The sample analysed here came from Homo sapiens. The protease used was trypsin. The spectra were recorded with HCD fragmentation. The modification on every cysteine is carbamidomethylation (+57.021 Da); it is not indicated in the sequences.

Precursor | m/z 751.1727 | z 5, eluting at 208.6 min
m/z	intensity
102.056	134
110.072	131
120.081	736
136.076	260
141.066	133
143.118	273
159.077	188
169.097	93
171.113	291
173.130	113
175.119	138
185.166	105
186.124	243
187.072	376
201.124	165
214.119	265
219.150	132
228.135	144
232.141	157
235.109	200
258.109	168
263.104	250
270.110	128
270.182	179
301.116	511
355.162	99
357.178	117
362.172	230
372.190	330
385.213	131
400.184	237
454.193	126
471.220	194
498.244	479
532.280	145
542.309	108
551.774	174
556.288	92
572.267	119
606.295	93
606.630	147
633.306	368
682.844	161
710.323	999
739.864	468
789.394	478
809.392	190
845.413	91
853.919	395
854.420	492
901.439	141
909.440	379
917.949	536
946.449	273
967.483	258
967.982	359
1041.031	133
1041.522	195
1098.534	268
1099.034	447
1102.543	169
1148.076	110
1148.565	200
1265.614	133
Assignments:
- y1 +R, 175.119
- y2 +G, 232.141
- y4 +HE, 498.244
- y6 +PD, 710.323
- y7 +V, 809.392
- y8 +H, 946.449
- y10 +GV, 1102.543
- y10++, 551.774
- y11 +Y, 1265.614
- y11++, 633.306
- y12++ +V, 682.844
- y13++ +N, 739.864
- y14++ +V, 789.394
- y15++ +E, 853.919
- y16++ +Q, 917.949
- y17++ +V, 967.483
- y19++ +DF, 1098.534
- y20++ +V, 1148.076
- b2 +GE, 187.072
- b3 +N, 301.116
- b4 +V, 400.184
- b5 +A, 471.220
- b6 +T, 572.267
- y15-NH3++, 845.413
- y16-NH3++, 909.440
- b5-NH3, 454.193
- a2, 159.077
- a4, 372.190
- internal VA-CO, 143.118
- internal VA, 171.113
- internal TV-CO, 173.130
- internal NV-CO, 186.124
- internal TV, 201.124
- internal NV, 214.119
- internal VQ, 228.135
- internal DF-CO, 235.109
- internal QE, 258.109
- internal DF, 263.104
- internal VGL, 270.182
- internal VQE, 357.178
- internal VDF, 362.172
- immonium E, 102.056
- immonium H, 110.072
- immonium F, 120.081
- immonium Y, 136.076
- y15++ iso1, 854.420
- y17++ iso1, 967.982
- y19++ iso1, 1099.034
Best candidate: GENVATTEVADTVGLVDFVQEVNVYGVHVPDHEGR
Estimated probability: 99%
Mods: none
Mass error: +3.9 ppm
Share of listed intensity explained: 87%
Order not shown by the fragments: G1-E2, T7-L15, D17-F18, G26-V27, P30-D31, H32-E33